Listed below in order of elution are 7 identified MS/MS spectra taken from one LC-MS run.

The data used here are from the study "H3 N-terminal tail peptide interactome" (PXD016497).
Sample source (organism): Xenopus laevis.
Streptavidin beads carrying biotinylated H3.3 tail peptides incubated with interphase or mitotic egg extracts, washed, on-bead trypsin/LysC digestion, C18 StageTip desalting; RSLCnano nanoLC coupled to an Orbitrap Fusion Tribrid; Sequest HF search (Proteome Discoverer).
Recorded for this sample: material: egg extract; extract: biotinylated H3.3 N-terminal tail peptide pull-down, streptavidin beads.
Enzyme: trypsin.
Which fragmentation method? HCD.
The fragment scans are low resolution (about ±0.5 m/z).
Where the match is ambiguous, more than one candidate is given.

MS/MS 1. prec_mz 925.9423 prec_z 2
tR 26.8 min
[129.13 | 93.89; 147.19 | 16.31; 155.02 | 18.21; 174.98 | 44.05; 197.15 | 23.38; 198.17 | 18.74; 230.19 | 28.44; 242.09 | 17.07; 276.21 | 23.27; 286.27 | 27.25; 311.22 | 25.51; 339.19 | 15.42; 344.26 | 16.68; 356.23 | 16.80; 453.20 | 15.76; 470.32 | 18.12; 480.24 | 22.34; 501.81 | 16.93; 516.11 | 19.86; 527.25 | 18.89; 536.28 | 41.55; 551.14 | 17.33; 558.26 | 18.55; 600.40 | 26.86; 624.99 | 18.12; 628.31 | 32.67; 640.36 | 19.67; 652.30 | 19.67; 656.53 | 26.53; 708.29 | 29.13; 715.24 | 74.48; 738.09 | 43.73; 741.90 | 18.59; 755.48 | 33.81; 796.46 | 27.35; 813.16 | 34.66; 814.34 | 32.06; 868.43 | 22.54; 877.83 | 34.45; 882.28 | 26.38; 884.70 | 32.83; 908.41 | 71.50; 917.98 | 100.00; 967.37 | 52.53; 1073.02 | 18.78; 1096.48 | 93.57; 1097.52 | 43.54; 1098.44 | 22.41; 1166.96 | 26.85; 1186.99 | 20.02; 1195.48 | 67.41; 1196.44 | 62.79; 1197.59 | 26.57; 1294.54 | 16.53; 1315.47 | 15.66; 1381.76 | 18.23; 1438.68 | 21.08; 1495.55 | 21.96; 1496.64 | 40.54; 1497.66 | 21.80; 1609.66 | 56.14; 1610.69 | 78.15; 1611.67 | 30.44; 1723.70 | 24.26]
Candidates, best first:
1) KINGGSVVEMQGDEMTR [almost certain]
Assigned peaks:
- y1, 174.98
- b2, 242.09
- y2, 276.21
- b3-17, 339.19
- b3, 356.23
- b5-17, 453.20
- b5, 470.32
- y4, 536.28
- b7, 656.53
- y6, 708.29
- b8, 755.48
- y15-18^2+, 796.46
- y8, 967.37
- y9, 1096.48
- y9 isotope, 1097.52
- y10, 1195.48
- y10 isotope, 1196.44
- y11, 1294.54
- y12, 1381.76
- y13, 1438.68
- y14, 1495.55
- y15, 1609.66

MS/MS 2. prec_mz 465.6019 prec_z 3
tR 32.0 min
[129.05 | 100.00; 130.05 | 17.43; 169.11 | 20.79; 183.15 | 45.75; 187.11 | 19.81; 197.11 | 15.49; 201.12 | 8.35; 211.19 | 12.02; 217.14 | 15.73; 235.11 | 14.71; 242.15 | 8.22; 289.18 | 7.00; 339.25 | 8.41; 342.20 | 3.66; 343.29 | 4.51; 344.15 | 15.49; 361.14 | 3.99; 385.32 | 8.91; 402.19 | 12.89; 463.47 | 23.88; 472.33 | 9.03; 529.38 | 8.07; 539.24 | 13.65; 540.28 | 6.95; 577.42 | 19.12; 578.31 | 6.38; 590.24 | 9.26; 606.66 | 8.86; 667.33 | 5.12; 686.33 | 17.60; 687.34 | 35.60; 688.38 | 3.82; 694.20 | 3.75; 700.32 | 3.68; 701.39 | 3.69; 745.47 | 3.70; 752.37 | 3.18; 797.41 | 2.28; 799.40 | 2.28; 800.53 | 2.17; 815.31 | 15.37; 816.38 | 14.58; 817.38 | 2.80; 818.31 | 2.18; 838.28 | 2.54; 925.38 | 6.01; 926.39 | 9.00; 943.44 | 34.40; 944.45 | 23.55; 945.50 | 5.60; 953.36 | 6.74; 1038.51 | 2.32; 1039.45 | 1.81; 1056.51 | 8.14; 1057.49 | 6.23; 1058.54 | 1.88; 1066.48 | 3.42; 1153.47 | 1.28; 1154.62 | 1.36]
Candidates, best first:
1) KLPIQEFHLNR [almost certain]
Assigned peaks:
- b2, 242.15
- y2, 289.18
- b3, 339.25
- y5^2+, 344.15
- y9^3+ or y3-17, 385.32
- y3, 402.19
- y7^2+, 472.33
- y4, 539.24
- y9^2+, 577.42
- y5, 686.33
- y6-18, 797.41
- y6, 815.31
- y7-18, 925.38
- y7-17, 926.39
- y7, 943.44
- y7 isotope, 944.45
- y8-18, 1038.51
- y8-18 isotope, 1039.45
- y8, 1056.51
- y8 isotope, 1057.49
- y9, 1153.47

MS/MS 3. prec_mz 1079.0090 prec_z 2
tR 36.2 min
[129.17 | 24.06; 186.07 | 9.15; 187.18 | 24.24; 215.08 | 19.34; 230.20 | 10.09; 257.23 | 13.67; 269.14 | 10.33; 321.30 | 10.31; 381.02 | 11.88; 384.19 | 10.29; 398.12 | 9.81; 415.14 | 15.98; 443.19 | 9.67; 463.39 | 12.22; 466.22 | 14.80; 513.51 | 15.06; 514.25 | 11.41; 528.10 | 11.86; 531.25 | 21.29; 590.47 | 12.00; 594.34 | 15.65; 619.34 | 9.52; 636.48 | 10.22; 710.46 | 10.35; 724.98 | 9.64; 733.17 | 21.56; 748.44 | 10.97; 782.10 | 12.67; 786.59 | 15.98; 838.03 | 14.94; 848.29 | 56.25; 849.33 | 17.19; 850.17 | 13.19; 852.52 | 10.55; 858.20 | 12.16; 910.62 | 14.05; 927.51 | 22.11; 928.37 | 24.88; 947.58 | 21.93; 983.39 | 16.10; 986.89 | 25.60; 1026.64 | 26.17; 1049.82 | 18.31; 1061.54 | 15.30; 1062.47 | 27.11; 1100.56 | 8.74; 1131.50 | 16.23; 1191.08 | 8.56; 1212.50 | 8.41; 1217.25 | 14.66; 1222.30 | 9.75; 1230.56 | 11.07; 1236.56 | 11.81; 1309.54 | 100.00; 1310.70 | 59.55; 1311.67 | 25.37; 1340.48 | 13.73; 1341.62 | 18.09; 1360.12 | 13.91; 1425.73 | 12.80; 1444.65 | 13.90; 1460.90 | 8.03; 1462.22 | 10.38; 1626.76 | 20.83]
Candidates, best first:
1) GKTEDSDDPSVVGEFKGSFR [highly likely]
Assigned peaks:
- b2, 186.07
- b3-18, 269.14
- b4-18, 398.12
- y4, 466.22
- b5-17, 514.25
- b5, 531.25
- y5, 594.34
- b7, 733.17
- b8, 848.29
- b8 isotope, 849.33
- y7-18, 852.52
- y8, 927.51
- b9-17, 928.37
- y9, 1026.64
- b11, 1131.50
- b12-18 or y11, 1212.50
- b12, 1230.56
- y12, 1309.54
- y12 isotope, 1310.70
- y15, 1626.76

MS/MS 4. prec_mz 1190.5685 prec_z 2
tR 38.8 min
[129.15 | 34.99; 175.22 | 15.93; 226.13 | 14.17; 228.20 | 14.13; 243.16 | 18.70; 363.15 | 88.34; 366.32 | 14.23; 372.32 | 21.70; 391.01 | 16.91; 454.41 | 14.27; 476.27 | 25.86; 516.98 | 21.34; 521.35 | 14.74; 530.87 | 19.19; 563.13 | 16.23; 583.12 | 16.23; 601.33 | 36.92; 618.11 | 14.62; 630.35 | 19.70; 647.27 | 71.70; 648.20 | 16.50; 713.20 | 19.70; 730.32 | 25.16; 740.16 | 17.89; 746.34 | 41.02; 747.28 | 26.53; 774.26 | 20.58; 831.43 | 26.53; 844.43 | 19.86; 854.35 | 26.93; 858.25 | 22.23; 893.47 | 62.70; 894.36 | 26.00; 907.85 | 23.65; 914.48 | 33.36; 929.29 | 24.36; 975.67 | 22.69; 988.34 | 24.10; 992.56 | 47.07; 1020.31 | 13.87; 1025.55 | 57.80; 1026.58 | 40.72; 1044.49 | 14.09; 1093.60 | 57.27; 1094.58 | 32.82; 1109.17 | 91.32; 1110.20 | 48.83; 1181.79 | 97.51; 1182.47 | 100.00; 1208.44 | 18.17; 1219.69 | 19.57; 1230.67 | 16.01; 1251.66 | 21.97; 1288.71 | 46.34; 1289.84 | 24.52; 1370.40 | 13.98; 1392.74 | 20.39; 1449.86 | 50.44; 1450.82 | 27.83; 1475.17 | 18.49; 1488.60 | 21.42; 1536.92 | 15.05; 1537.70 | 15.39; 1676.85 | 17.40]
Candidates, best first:
1) NKENDENSGPTTTVFVGNISEK [almost certain]
Assigned peaks:
- y1-18, 129.15
- b2-17, 226.13
- b2, 243.16
- y3, 363.15
- b3, 372.32
- y4, 476.27
- b5-18, 583.12
- b5, 601.33
- y6-17, 630.35
- y6, 647.27
- y6 isotope, 648.20
- b6-17, 713.20
- b6, 730.32
- y7, 746.34
- b7, 844.43
- y8, 893.47
- y8 isotope, 894.36
- b9, 988.34
- y9, 992.56
- y10, 1093.60
- y10 isotope, 1094.58
- prec-18^2+, 1181.79
- prec-17^2+, 1182.47
- y13, 1392.74
- y14, 1449.86
- y14 isotope, 1450.82
- y15, 1536.92

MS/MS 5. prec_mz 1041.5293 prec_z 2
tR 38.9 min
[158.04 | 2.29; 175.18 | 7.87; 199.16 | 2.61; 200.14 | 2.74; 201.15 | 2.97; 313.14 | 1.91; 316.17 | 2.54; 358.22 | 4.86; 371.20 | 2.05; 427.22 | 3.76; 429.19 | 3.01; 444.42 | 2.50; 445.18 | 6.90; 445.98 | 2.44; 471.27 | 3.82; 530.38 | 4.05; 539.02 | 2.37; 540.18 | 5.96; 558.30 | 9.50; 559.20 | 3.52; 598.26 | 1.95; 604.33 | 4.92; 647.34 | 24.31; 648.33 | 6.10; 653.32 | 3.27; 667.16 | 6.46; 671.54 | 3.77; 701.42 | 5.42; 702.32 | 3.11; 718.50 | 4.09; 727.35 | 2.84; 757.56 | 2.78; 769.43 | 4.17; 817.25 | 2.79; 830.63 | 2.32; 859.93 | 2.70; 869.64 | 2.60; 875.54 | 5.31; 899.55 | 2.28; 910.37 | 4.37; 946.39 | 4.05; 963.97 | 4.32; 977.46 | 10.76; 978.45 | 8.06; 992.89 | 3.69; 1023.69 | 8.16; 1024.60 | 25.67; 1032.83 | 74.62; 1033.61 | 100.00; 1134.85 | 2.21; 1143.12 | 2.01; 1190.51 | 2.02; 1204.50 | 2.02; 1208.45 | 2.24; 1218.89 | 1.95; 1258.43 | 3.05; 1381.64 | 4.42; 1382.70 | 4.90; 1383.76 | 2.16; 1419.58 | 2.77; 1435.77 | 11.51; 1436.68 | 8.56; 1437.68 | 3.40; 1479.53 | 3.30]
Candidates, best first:
1) QGMIRDAHNALLDIQSSGR [highly likely]
Assigned peaks:
- y1, 175.18
- y10^2+, 530.38
- a5, 558.30
- y6, 647.34
- y6 isotope, 648.33
- b6, 701.42
- b6 isotope, 702.32
- y8, 875.54
- y18^2+, 977.46
- b9, 1023.69
- prec-18^2+, 1032.83
- b13, 1435.77
- b13 isotope, 1436.68

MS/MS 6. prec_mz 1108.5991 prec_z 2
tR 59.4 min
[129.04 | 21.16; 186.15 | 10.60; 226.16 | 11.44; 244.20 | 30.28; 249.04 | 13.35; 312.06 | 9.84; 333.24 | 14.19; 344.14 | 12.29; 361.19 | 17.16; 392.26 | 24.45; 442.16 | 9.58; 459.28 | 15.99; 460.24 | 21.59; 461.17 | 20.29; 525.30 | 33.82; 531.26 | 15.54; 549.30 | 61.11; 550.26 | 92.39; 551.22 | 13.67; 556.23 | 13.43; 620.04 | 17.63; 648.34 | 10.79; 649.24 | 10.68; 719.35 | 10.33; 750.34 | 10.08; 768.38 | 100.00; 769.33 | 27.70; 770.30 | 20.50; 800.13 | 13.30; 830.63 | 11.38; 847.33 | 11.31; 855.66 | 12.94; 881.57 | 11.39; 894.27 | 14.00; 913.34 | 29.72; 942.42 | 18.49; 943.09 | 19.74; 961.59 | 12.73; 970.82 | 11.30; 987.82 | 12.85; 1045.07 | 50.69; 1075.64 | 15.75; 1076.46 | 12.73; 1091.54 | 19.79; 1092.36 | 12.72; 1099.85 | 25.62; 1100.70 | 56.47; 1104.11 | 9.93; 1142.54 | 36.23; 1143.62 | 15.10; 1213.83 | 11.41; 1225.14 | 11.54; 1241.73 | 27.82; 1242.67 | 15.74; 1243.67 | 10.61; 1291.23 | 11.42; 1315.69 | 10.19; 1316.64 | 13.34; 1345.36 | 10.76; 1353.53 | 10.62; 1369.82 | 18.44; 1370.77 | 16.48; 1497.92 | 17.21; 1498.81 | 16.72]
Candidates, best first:
1) LYDIDVQKVNTLIRPDGEK [highly likely]
Assigned peaks:
- y1-18, 129.04
- y3, 333.24
- b3, 392.26
- b6, 719.35
- b7, 847.33
- y16^2+, 913.34
- prec-18^2+, 1099.85
- y10, 1142.54
- y10 isotope, 1143.62
- y11, 1241.73
- y11 isotope, 1242.67
- y12, 1369.82
- y12 isotope, 1370.77
- y13, 1497.92

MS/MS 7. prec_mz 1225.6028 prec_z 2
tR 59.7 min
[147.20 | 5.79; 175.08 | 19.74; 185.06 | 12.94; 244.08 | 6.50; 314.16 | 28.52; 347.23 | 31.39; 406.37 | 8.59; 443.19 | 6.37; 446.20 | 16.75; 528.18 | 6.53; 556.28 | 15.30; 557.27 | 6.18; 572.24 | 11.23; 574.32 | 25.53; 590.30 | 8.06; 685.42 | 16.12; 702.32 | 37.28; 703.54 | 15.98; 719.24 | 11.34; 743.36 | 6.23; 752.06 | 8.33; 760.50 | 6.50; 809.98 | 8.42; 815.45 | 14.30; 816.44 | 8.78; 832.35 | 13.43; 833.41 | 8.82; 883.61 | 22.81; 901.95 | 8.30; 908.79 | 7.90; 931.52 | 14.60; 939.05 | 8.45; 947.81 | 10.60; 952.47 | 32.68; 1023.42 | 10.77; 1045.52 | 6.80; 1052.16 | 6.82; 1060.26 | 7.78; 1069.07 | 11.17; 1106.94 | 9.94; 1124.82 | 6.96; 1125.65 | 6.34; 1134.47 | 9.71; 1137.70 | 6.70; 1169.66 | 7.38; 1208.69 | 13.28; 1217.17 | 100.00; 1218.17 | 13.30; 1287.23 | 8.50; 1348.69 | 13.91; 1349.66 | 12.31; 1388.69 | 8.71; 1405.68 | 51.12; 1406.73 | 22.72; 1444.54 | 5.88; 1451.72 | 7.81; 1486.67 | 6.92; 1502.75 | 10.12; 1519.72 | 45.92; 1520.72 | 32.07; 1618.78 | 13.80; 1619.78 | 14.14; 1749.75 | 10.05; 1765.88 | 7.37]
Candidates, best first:
1) LAELEEFVNGPNNAHIQQVGDR [almost certain]
Assigned peaks:
- y1, 175.08
- b2, 185.06
- b3, 314.16
- y3, 347.23
- y4, 446.20
- a5, 528.18
- b5, 556.28
- y5, 574.32
- b6, 685.42
- y6, 702.32
- y14^2+, 760.50
- y15^2+, 809.98
- y7, 815.45
- y7 isotope, 816.44
- b7, 832.35
- b7 isotope, 833.41
- y16^2+, 883.61
- b8, 931.52
- b17^2+ or y17-18^2+, 939.05
- y17^2+, 947.81
- y8, 952.47
- y9, 1023.42
- b9, 1045.52
- y19^2+, 1069.07
- y10, 1137.70
- y12, 1348.69
- y12 isotope, 1349.66
- y13-17, 1388.69
- y13, 1405.68
- y13 isotope, 1406.73
- y14-17, 1502.75
- y14, 1519.72
- y14 isotope, 1520.72
- y15, 1618.78
- y15 isotope, 1619.78
- y16, 1765.88